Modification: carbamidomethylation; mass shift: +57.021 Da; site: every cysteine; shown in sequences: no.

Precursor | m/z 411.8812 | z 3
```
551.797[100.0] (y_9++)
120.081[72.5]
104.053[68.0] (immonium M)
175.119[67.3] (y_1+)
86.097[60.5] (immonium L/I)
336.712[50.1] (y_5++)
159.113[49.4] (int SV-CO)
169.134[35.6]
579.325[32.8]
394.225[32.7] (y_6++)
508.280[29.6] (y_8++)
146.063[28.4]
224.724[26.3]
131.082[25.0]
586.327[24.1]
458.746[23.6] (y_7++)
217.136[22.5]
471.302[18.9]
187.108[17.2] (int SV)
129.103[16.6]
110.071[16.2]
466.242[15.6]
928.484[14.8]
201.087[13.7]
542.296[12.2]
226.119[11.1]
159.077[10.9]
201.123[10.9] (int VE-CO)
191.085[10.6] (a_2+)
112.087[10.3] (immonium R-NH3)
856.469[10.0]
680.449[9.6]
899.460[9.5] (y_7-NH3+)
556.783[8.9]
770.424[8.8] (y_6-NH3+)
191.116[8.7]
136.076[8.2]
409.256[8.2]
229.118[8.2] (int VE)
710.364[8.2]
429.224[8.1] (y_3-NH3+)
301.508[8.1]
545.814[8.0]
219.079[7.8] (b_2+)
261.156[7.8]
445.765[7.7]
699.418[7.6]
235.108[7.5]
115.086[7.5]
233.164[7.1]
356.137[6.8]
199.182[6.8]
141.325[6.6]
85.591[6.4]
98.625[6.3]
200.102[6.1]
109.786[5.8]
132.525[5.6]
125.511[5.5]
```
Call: MSVEDIIRDR
Estimated probability: 99%
Theoretical neutral mass: 1232.6183 Da | Error: +2.8 ppm | Explained intensity: 50% | Backbone bonds with an ion: 6 of 9 | Measured neutral mass: 1232.622 Da | Residues whose order the peaks leave open: I6-D9

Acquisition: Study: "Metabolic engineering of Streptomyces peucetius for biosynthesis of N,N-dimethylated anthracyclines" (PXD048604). The material is from Streptomyces peucetius subsp. caesius. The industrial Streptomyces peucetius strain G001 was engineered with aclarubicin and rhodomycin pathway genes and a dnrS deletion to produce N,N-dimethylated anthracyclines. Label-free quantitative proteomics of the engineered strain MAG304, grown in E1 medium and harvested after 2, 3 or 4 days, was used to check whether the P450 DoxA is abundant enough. The protein sample was treated with trypsin for digestion. Instrument = Q Exactive HF; fragmentation = HCD.